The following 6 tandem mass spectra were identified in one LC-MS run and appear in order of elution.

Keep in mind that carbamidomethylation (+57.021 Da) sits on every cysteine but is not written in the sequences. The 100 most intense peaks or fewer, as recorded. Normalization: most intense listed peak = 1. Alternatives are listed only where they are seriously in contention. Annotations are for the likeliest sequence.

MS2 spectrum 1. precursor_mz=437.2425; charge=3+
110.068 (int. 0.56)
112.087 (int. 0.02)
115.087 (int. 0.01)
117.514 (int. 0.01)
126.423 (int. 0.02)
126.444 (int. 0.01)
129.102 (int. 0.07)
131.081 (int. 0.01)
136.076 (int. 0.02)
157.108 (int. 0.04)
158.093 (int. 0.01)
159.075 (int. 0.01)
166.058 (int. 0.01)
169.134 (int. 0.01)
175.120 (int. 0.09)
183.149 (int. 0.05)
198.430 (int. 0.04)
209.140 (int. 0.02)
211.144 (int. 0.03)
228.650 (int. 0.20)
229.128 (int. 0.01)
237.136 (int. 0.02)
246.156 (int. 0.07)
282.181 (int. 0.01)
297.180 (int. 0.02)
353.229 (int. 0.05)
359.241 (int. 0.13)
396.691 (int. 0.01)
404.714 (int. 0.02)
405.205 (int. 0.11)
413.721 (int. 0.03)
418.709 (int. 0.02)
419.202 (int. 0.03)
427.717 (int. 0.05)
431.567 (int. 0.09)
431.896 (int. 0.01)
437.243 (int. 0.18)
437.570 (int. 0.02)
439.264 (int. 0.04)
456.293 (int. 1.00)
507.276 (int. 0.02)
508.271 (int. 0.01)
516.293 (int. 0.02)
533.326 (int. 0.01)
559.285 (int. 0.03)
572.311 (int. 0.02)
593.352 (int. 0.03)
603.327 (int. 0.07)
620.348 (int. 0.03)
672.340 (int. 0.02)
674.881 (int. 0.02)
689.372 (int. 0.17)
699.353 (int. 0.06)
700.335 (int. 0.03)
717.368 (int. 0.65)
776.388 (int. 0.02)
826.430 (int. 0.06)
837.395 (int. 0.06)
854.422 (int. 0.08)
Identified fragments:
- 175.120: y1 +R
- 246.156: y2 +A
- 359.241: y3 +L
- 456.293: y4 +P
- 228.650: y4^2+
- 593.352: y5 +H
- 297.180: y5^2+
- 353.229: b3 +RPV
- 516.293: b4 +Y
- 603.327: b5 +S
- 717.368: b6 +N
- 854.422: b7 +H
- 427.717: b7^2+
- 157.108: y1-H2O
- 158.093: y1-NH3
- 229.128: y2-NH3
- 439.264: y4-NH3
- 237.136: b2-NH3
- 699.353: b6-H2O
- 700.335: b6-NH3
- 837.395: b7-NH3
- 418.709: b7-H2O^2+
- 419.202: b7-NH3^2+
- 689.372: a6
- 826.430: a7
- 431.567: precursor-NH3^3+
- 437.243: precursor^3+
- 183.149: PL-CO internal
- 211.144: PL internal
- 282.181: PLA internal
- 112.087: imm R-NH3
- 136.076: imm Y
Assignment: RPVYSNHPLAR
Assignment confidence: near certain
Modified residues: none | Calculated monoisotopic mass: 1308.7051 Da | Measured neutral mass: 1308.706 Da

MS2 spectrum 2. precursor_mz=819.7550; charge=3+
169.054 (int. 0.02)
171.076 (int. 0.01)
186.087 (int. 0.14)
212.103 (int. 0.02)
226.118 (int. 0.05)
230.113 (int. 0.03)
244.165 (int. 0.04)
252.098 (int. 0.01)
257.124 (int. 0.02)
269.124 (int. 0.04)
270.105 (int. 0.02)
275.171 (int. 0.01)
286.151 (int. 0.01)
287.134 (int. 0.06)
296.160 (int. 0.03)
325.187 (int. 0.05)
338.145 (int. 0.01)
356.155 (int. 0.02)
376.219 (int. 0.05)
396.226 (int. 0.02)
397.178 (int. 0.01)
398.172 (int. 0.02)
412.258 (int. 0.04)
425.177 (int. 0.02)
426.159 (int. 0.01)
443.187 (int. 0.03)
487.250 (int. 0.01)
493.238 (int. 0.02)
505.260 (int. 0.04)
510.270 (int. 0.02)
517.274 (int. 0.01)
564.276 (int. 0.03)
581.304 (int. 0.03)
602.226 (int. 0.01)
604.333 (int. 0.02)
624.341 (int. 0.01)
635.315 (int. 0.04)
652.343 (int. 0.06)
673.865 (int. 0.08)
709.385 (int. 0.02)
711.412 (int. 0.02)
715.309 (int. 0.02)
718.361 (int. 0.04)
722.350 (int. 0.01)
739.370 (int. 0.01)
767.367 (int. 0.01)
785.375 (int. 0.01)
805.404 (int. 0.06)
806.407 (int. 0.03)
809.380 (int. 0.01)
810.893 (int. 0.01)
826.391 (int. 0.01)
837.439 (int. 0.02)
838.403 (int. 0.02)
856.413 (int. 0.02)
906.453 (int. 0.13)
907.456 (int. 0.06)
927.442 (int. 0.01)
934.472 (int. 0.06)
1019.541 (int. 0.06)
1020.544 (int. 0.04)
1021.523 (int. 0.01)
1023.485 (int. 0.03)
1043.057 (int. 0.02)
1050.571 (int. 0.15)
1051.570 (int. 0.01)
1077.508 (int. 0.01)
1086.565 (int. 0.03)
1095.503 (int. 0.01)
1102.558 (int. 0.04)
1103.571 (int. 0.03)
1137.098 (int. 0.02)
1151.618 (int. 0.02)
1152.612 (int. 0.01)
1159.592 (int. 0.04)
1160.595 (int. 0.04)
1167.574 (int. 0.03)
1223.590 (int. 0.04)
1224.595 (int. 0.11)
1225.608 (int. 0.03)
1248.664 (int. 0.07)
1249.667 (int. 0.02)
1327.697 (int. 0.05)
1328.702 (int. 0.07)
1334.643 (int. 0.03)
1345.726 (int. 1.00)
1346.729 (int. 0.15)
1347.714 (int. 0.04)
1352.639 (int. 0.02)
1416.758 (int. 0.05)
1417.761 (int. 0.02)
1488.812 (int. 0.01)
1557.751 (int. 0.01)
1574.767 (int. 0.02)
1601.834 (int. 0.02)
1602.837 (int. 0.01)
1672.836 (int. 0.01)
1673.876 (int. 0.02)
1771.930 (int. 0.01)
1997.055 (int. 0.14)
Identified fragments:
- 244.165: y2 +PK
- 412.258: y4 +PA
- 711.412: y7 +GNK
- 1050.571: y10 +PNQ
- 1151.618: y11 +T
- 1248.664: y12 +P
- 1345.726: y13 +P
- 1416.758: y14 +A
- 1601.834: y16 +NA
- 1771.930: y18 +VA
- 1997.055: y20 +PQ
- 186.087: b2 +NA
- 287.134: b3 +T
- 785.375: b8
- 856.413: b9 +A
- 517.274: y10-NH3^2+
- 1327.697: y13-H2O
- 1328.702: y13-NH3
- 269.124: b3-H2O
- 270.105: b3-NH3
- 356.155: b4-H2O
- 443.187: b5-H2O
- 767.367: b8-H2O
- 838.403: b9-H2O
- 1095.503: b12-NH3
- 212.103: PN internal
- 226.118: PQ internal
- 257.124: ANA internal
- 296.160: PPT internal
- 325.187: PQV internal
- 396.226: PQVA internal
- 510.270: PQVAN internal
- 581.304: PQVANA internal
- 635.315: PPTPNQ internal
- 1051.570: y10 isotope
- 1152.612: y11 isotope
- 1249.667: y12 isotope
- 1346.729: y13 isotope
- 1417.761: y14 isotope
- 1602.837: y16 isotope
Assignment: NATSSPQVANAAPPTPNQGNKPAPK
Assignment confidence: near certain
Modified residues: none | Calculated monoisotopic mass: 2456.2408 Da | Measured neutral mass: 2456.243 Da
Apparently also in the isolation window: ANTQGM(ox)ITSNVETQK (2+), giving y2 275.171, y3 376.219, y4 505.260, y7 805.404, y8 906.453, y9 1019.541, y11 1223.590

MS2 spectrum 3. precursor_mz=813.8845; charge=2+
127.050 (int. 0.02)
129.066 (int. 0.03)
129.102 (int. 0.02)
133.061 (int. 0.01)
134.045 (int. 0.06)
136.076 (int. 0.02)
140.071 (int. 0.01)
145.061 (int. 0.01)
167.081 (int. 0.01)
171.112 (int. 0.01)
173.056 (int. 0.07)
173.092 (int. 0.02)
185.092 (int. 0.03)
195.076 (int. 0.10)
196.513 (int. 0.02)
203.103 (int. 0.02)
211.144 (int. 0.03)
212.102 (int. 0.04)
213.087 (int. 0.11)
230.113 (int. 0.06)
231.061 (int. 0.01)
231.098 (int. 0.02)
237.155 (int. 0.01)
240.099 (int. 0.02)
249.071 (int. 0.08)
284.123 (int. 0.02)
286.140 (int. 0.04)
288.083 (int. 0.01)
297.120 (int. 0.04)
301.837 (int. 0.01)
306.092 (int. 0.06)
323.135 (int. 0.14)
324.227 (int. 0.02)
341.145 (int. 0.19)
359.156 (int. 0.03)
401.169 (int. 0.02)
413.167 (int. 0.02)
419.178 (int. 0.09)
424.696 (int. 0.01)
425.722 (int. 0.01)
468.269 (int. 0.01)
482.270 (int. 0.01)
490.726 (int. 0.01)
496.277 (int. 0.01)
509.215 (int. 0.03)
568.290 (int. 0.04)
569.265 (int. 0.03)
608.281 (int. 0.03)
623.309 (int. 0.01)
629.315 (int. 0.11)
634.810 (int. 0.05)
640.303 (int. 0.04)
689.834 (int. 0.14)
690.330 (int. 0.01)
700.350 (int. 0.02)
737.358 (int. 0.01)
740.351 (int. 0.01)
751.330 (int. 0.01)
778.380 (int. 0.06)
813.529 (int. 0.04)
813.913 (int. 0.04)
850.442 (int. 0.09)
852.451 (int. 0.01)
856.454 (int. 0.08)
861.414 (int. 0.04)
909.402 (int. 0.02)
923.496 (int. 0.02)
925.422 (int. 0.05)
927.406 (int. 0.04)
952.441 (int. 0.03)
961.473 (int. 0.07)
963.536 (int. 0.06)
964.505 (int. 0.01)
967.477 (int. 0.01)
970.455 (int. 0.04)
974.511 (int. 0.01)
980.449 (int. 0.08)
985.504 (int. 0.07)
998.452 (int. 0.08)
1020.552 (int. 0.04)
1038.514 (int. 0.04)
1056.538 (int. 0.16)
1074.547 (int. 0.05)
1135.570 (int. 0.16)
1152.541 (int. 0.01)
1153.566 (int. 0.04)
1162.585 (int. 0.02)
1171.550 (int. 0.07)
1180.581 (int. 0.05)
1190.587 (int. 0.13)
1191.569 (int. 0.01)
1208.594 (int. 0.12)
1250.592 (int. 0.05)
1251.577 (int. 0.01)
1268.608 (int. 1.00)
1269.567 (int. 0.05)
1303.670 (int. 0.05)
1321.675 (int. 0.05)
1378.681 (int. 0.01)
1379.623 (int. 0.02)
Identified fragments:
- 509.215: y4
- 608.281: y5 +V
- 778.380: y7 +GL
- 925.422: y8 +M(ox)
- 1038.514: y9 +L
- 1152.541: y10 +N
- 173.092: b2 +TA
- 974.511: y9-CH4SO
Assignment: TATSNNLM(ox)GLVCSSR
Assignment confidence: very likely
Modified residues: oxidation on M8 | Calculated monoisotopic mass: 1625.7501 Da | Measured neutral mass: 1625.754 Da

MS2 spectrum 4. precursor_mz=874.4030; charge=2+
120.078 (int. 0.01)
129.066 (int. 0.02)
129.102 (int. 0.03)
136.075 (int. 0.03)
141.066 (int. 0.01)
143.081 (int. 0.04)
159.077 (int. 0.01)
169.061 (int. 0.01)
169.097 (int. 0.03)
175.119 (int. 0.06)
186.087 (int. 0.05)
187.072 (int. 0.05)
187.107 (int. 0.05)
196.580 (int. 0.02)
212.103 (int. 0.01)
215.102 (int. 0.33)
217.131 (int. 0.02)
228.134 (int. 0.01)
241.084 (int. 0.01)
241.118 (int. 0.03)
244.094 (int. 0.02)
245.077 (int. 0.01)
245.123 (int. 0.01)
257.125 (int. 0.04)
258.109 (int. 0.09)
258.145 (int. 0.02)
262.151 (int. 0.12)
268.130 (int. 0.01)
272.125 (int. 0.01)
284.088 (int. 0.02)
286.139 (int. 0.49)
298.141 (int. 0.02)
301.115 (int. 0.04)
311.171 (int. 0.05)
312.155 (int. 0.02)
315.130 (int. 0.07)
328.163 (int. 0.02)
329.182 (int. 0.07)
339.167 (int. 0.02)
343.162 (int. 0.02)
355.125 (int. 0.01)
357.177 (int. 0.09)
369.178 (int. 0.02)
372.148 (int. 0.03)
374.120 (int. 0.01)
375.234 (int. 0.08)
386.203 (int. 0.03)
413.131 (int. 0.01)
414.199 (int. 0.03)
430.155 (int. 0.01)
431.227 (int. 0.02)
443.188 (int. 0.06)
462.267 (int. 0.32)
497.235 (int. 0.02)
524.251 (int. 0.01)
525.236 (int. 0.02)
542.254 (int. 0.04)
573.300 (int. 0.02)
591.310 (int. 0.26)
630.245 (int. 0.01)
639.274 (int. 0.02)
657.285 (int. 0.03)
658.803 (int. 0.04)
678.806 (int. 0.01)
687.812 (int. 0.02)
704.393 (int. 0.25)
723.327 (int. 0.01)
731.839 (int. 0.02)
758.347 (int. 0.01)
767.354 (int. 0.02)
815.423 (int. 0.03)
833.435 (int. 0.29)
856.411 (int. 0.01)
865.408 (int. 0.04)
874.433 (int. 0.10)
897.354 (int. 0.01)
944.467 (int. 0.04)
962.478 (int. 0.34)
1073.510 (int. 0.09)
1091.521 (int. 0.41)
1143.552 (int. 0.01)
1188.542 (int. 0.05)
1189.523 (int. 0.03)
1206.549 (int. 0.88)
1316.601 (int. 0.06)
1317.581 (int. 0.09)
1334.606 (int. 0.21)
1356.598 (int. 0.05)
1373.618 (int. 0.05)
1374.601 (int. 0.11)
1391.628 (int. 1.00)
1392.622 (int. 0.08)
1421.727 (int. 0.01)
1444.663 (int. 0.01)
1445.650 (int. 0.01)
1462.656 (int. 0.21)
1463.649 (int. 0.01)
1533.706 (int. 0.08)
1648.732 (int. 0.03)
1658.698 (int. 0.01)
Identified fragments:
- 175.119: y1 +R
- 262.151: y2 +S
- 375.234: y3 +L
- 462.267: y4 +S
- 591.310: y5 +E
- 704.393: y6 +L
- 833.435: y7 +E
- 962.478: y8 +E
- 1091.521: y9 +E
- 1206.549: y10 +D
- 1334.606: y11 +Q
- 1391.628: y12 +G
- 1462.656: y13 +A
- 731.839: y13^2+
- 1533.706: y14 +A
- 767.354: y14^2+
- 1648.732: y15 +D
- 215.102: b2 +VD
- 286.139: b3 +A
- 357.177: b4 +A
- 414.199: b5 +G
- 542.254: b6 +Q
- 657.285: b7 +D
- 245.123: y2-NH3
- 573.300: y5-H2O
- 815.423: y7-H2O
- 944.467: y8-H2O
- 1073.510: y9-H2O
- 1188.542: y10-H2O
- 1189.523: y10-NH3
- 1316.601: y11-H2O
- 1317.581: y11-NH3
- 658.803: y11-H2O^2+
- 1373.618: y12-H2O
- 1374.601: y12-NH3
- 1444.663: y13-H2O
- 1445.650: y13-NH3
- 723.327: y13-NH3^2+
- 758.347: y14-H2O^2+
- 268.130: b3-H2O
- 339.167: b4-H2O
- 524.251: b6-H2O
- 639.274: b7-H2O
- 897.354: b9-H2O
- 187.107: a2
- 258.145: a3
- 329.182: a4
- 386.203: a5
- 129.066: AG internal
- 143.081: AA internal
- 159.077: DA-CO internal
- 186.087: GQ internal
- 187.072: DA internal
- 244.094: QD internal
- 245.077: DE internal
- 257.125: AGQ internal
- 258.109: DAA internal
- 301.115: GQD internal
- 315.130: DAAG internal
- 328.163: AAGQ internal
- 374.120: DEE internal
- 430.155: GQDE internal
- 1392.622: y12 isotope
- 1463.649: y13 isotope
Assignment: VDAAGQDEEELESLSR
Assignment confidence: near certain
Modified residues: none | Calculated monoisotopic mass: 1746.7908 Da | Measured neutral mass: 1746.791 Da

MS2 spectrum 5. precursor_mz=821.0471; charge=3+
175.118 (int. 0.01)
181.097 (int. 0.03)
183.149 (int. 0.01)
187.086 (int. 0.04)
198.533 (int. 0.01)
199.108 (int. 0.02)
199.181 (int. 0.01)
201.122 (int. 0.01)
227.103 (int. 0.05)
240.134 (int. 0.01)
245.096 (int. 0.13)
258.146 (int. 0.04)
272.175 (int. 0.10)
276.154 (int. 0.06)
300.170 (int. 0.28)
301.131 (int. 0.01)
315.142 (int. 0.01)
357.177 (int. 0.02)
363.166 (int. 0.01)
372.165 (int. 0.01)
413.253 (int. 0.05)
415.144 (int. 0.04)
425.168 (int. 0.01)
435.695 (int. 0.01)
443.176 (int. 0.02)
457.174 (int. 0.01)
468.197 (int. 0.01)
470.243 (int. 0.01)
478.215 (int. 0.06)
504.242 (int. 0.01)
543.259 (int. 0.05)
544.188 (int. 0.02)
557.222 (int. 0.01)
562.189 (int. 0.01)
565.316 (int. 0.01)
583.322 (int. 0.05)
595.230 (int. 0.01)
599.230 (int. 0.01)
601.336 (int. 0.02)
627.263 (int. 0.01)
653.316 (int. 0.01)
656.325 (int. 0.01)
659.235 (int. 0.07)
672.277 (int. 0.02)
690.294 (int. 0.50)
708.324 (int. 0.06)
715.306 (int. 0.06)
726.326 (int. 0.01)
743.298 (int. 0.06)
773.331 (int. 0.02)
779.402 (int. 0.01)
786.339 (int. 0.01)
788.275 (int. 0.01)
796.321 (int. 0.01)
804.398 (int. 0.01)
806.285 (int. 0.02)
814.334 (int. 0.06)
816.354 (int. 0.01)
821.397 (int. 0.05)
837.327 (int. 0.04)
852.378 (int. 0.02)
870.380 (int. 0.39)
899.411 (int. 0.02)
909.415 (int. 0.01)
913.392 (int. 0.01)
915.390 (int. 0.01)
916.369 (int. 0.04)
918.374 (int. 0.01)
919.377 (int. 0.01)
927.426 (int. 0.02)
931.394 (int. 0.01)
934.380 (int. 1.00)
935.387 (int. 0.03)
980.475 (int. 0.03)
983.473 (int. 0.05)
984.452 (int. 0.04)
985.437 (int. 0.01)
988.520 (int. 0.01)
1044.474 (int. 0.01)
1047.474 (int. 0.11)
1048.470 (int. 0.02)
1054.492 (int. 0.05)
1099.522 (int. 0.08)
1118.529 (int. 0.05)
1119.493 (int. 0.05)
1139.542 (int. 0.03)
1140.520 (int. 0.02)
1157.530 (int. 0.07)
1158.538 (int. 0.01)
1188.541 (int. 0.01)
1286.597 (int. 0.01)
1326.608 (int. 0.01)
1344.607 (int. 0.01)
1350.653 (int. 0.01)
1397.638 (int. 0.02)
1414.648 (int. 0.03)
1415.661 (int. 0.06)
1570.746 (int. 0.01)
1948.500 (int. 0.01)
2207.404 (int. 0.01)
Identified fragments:
- 276.154: y2 +EK
- 478.215: y4 +SD
- 690.294: y6 +PD
- 837.327: y7 +M(ox)
- 934.380: y8 +P
- 1047.474: y9 +L
- 300.170: b2 +LW
- 413.253: b3 +L
- 601.336: b5 +ST
- 1157.530: b11
- 1414.648: b13 +WA
- 258.146: y2-H2O
- 187.086: y3-H2O^2+
- 672.277: y6-H2O
- 773.331: y7-CH4SO
- 870.380: y8-CH4SO
- 916.369: y8-H2O
- 583.322: b5-H2O
- 1139.542: b11-H2O
- 272.175: a2
- 181.097: TP-H2O internal
- 199.108: TP internal
- 201.122: LS internal
- 227.103: PE internal
- 245.096: PM(ox) internal
- 301.131: GGW internal
- 315.142: GWA internal
- 372.165: GGWA internal
- 415.144: PDSD internal
- 443.176: PESE internal
- 457.174: PM(ox)PD internal
- 544.188: PDSDE internal
- 557.222: PESEGG internal
- 659.235: PM(ox)PDSD internal
- 935.387: y8 isotope
- 1048.470: y9 isotope
- 1158.538: b11 isotope
Assignment: LWLSTPESEGGWALPM(ox)PDSDEK
Assignment confidence: very likely
Modified residues: oxidation on M16 | Calculated monoisotopic mass: 2460.1155 Da | Measured neutral mass: 2460.119 Da

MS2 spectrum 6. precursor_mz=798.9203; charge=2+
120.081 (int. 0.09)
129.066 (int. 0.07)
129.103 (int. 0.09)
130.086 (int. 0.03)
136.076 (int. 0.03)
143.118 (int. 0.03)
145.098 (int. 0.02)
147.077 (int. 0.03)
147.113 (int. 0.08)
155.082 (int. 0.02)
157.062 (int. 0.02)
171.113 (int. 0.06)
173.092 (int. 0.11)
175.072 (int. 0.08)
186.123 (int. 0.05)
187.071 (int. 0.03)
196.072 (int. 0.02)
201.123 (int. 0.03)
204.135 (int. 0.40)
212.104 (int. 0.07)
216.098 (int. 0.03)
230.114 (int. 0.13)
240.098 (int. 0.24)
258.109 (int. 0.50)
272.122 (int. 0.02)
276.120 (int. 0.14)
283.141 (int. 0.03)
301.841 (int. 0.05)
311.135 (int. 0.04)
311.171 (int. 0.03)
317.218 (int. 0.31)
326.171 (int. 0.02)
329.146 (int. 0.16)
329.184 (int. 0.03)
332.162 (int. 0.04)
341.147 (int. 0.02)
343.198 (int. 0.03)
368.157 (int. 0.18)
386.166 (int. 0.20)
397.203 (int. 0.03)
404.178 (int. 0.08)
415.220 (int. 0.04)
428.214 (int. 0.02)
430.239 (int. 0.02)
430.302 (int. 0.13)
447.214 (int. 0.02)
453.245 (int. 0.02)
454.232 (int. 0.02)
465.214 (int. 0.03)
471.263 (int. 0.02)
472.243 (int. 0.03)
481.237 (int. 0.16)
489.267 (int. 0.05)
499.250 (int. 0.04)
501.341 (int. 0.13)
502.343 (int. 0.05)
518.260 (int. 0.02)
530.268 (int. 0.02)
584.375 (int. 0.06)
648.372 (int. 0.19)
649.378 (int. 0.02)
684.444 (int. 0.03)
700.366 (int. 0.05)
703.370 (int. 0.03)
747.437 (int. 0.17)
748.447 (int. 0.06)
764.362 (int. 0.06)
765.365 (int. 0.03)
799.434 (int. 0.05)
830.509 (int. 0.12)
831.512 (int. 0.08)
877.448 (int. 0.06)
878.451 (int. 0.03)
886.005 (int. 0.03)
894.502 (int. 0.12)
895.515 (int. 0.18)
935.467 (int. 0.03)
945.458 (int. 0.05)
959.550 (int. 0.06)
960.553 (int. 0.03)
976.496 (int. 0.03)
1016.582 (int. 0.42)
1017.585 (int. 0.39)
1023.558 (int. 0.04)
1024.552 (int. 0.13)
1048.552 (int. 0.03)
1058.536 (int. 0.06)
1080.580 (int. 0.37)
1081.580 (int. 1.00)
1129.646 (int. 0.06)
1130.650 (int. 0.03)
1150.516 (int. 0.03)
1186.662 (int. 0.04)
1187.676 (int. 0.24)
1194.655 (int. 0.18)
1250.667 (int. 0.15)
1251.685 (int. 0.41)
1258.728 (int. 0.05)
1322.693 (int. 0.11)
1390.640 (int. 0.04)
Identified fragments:
- 147.113: y1 +K
- 204.135: y2 +G
- 317.218: y3 +L
- 430.302: y4 +L
- 501.341: y5 +A
- 648.372: y6 +M(ox)
- 747.437: y7 +V
- 894.502: y8 +F
- 1023.558: y9 +E
- 1080.580: y10 +G
- 1250.667: y12 +GL
- 175.072: b2 +SS
- 276.120: b3 +T
- 404.178: b5 +AG
- 129.103: y1-H2O
- 130.086: y1-NH3
- 186.123: y2-H2O
- 584.375: y6-CH4SO
- 1016.582: y10-CH4SO
- 703.370: y14-NH3^2+
- 157.062: b2-H2O
- 258.109: b3-H2O
- 329.146: b4-H2O
- 386.166: b5-H2O
- 499.250: b6-H2O
- 147.077: a2
- 212.104: TAG-H2O internal
- 230.114: TAG internal
- 332.162: M(ox)AL internal
- 343.198: TAGL internal
- 465.214: FVM(ox)A internal
- 120.081: imm F
- 502.343: y5 isotope
- 649.378: y6 isotope
- 748.447: y7 isotope
- 1017.585: y10-CH4SO isotope
Assignment: SSTAGLGEFVM(ox)ALLGK
Assignment confidence: near certain
Modified residues: oxidation on M11 | Calculated monoisotopic mass: 1595.8229 Da | Measured neutral mass: 1595.826 Da

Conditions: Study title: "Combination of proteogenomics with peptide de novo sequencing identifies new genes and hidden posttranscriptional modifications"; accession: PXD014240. Source organism: Sordaria macrospora. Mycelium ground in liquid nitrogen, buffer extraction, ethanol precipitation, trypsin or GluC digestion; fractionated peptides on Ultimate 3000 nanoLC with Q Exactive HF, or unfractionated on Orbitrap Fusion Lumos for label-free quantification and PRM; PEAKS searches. Experimental condition: strain: R19027 (wild type); genotype: wild type; genome: PRJNA391581; material: mycelium; time: 7 days; medium: BMM liquid medium; method: trypsin digestion, pH 8. Protein cleavage by trypsin.